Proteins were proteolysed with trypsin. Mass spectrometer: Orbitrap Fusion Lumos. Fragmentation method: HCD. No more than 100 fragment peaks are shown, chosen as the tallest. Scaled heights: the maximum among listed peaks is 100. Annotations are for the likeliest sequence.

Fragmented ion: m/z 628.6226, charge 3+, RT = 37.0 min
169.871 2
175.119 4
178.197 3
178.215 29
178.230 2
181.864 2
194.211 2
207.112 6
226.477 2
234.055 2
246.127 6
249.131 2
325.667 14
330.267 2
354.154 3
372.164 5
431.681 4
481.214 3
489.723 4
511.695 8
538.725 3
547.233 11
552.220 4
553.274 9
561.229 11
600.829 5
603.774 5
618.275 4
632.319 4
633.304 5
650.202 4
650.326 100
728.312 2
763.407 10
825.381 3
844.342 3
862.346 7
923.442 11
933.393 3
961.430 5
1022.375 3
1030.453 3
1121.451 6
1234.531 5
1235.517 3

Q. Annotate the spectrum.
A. y1 +R at 175.119, y4 +SQY at 553.274, y5 +P at 650.326, y5^2+ at 325.667, y6 +I at 763.407, y7 +C(cam) at 923.442, y13^2+ at 825.381, b3 +SFH at 372.164, b7 at 862.346, b7^2+ at 431.681, b8 +V at 961.430, b8^2+ at 481.214, b9 +C(cam) at 1121.451, b9^2+ at 561.229, b10 +I at 1234.531, y5-H2O at 632.319, y5-NH3 at 633.304, y10-H2O^2+ at 603.774, b3-H2O at 354.154, b7-H2O at 844.342, b9-H2O^2+ at 552.220, a2 at 207.112

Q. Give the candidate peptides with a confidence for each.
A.
1. SFHC(cam)KSDVC(cam)IPSQYR: 99%

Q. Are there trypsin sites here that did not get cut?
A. 1 skipped, after K5.